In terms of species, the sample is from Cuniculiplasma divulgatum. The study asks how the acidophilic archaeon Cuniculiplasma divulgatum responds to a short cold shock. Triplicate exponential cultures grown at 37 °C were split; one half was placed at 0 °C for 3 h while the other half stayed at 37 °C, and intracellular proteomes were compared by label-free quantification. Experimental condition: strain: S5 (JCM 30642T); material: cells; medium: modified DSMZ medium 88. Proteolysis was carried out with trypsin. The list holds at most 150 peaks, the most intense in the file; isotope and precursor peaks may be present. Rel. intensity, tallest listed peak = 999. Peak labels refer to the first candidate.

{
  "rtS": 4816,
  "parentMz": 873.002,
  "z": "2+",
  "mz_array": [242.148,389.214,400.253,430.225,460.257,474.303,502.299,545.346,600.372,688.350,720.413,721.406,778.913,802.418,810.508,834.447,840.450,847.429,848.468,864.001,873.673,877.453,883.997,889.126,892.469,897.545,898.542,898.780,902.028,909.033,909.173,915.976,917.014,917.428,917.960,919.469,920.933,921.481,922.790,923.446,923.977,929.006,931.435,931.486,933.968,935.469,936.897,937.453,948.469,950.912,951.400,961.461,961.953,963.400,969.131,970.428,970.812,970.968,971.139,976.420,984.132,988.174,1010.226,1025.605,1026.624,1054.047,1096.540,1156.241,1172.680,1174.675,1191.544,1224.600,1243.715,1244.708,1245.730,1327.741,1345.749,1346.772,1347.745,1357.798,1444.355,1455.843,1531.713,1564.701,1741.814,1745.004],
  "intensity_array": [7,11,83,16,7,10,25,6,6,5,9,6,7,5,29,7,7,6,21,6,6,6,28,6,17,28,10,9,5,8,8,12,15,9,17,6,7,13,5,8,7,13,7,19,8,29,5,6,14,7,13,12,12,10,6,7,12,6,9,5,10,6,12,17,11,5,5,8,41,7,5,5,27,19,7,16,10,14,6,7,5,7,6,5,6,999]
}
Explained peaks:
- 242.148: b3
- 389.214: b4
- 400.253: y4
- 502.299: b5
- 600.372: y6
- 720.413: b7
- 810.508: y8
- 848.468: b8
- 864.001: parent-H2O²⁺
- 897.545: y9
- 898.542: y9 isotope
- 1025.605: y10
- 1172.680: y11
- 1243.715: y12
- 1244.708: y12 isotope
- 1327.741: b13-H2O
- 1345.749: b13
- 1745.004: parent
Hits: {"AGLFLAFQSPISIPGVK": 0.90}
Mods: none
Calculated monoisotopic mass: 1743.9923 Da
Share of listed intensity explained: 69%
Bond coverage: 9 of 16
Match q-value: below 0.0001
Protein: FeS assembly ATPase SufC (CPM_0640, A0A1N5TSS3)
Protein positions: 80-96
Species: Cuniculiplasma divulgatum
Precursor neutral mass: 1743.989 Da
Residues the ladder does not order: A1-L3, P10-I11, S12-I13, P14-K17